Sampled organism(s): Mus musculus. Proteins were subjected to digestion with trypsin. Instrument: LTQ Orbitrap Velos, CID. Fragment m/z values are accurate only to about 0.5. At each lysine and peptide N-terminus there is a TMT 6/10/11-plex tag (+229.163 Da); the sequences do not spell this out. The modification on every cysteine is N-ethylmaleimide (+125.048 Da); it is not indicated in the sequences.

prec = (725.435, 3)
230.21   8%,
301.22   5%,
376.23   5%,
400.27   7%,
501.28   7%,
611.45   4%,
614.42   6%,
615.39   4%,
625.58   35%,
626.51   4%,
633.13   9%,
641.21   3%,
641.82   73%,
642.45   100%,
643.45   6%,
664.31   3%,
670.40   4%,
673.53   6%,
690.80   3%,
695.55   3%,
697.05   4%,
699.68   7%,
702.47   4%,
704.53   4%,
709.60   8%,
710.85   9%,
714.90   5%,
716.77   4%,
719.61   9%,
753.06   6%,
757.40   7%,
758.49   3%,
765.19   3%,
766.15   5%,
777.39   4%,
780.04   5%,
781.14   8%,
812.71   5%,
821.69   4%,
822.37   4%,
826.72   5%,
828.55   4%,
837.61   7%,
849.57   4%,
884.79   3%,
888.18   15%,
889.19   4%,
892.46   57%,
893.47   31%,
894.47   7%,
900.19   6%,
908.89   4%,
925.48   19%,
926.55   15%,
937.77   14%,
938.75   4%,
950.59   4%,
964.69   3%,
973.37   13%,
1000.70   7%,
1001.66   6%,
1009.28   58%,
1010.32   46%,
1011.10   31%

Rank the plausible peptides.
AVTLYDKPASFFK [99%]

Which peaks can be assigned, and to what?
641.82 y7++
892.46 b6
625.58 b7++ or y12+++
893.47 b6 13C
925.48 y6
888.18 y11++
937.77 y12++
633.13 y7-H2O++
719.61 precursor-H2O+++
781.14 y9++
400.27 b2
837.61 y10++
501.28 b3
757.40 y4
614.42 b4
753.06 b10++
376.23 y1
301.22 b1
777.39 b5
670.40 y3
758.49 y4 13C

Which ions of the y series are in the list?
y1, y3, y4, y6, y7, y9, y10, y11 and y12.

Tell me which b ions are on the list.
b1, b2, b3, b4, b5, b6 and b10.

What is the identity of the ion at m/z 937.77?
The ion y12++ accounts for m/z 937.77: the last 12 residues (VTLYDKPASFFK), charge 2+.